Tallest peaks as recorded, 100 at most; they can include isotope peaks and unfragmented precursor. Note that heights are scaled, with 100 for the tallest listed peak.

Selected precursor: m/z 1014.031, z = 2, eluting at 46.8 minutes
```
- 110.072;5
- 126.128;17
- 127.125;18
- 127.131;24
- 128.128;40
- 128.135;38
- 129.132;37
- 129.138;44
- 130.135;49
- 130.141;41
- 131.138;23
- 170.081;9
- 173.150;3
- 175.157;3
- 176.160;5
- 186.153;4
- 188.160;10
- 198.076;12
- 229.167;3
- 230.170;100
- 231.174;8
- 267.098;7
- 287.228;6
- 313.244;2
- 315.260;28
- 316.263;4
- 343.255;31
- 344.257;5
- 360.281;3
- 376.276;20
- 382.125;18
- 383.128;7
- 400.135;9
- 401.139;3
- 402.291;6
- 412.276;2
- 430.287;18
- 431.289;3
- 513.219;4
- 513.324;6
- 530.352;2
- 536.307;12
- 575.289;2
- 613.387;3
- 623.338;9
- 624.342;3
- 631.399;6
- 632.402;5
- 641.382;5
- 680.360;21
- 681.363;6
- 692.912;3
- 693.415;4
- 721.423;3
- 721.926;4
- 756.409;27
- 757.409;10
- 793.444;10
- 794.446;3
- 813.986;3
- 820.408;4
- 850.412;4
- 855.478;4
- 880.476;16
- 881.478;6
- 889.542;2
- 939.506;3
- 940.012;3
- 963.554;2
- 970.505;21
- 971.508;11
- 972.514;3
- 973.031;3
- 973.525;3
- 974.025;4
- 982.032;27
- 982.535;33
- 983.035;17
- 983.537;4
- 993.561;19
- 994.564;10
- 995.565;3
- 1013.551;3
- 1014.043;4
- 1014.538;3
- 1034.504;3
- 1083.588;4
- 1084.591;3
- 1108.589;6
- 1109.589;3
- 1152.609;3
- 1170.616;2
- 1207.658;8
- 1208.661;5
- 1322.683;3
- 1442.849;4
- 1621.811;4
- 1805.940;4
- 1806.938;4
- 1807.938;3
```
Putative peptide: [TMT6plex]-ISM[Oxidation]QDVDLSLGSC[Carbamidomethyl]K[TMT6plex]
ID confidence: almost certain
Modified residues: a TMT 6/10/11-plex tag on the N-terminus, oxidation on M3, carbamidomethylation on C13 and a TMT 6/10/11-plex tag on K14
Monoisotopic mass: 2026.0481 Da
Matched intensity: 82%
Source protein: AHNAK nucleoprotein (Ahnak, E9Q616)
Protein positions: 506-519
Precursor neutral mass: 2026.047 Da
Peaks accounted for:
mz,ion
376.276,y1
536.307,y2
623.338,y3
680.360,y4
793.444,y5
880.476,y6
993.561,y7
1108.589,y8
1207.658,y9
1322.683,y10
343.255,b1
430.287,b2
820.408,b5
1034.504,b7
412.276,b2-H2O
513.324,b3-CH4SO
641.382,b4-CH4SO
756.409,b5-CH4SO
855.478,b6-CH4SO
970.505,b7-CH4SO
1083.588,b8-CH4SO
1170.616,b9-CH4SO
315.260,a1
402.291,a2
982.032,precursor-CH4SO++
230.170,intact tag
126.128,reporter
127.125,reporter
127.131,reporter
128.128,reporter
128.135,reporter
129.132,reporter
129.138,reporter
130.135,reporter
130.141,reporter
131.138,reporter
231.174,intact tag isotope
316.263,a1 isotope
344.257,b1 isotope
431.289,b2 isotope
624.342,y3 isotope
681.363,y4 isotope
757.409,b5-CH4SO isotope
794.446,y5 isotope
881.478,y6 isotope
971.508,b7-CH4SO isotope
972.514,b7-CH4SO 2nd isotope
973.525,b7-CH4SO 3rd isotope
982.535,precursor-CH4SO++ isotope
983.035,precursor-CH4SO++ 2nd isotope
983.537,precursor-CH4SO++ 3rd isotope
994.564,y7 isotope
995.565,y7 2nd isotope
1084.591,b8-CH4SO isotope
1109.589,y8 isotope
1208.661,y9 isotope

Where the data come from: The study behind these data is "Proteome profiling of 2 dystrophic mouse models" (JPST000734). Taxonomy: Mus musculus. Sample details: strain: C57BL/6 background; material: tibialis anterior muscle; health: mixed: healthy and Duchenne muscular dystrophy models; time: 80 weeks of age; multiplexed genotypes: wild type, mdx, mdx52 (3 mice each); fraction: IEF fraction 25. Proteolysis was carried out with trypsin. These are HCD spectra acquired on Q Exactive.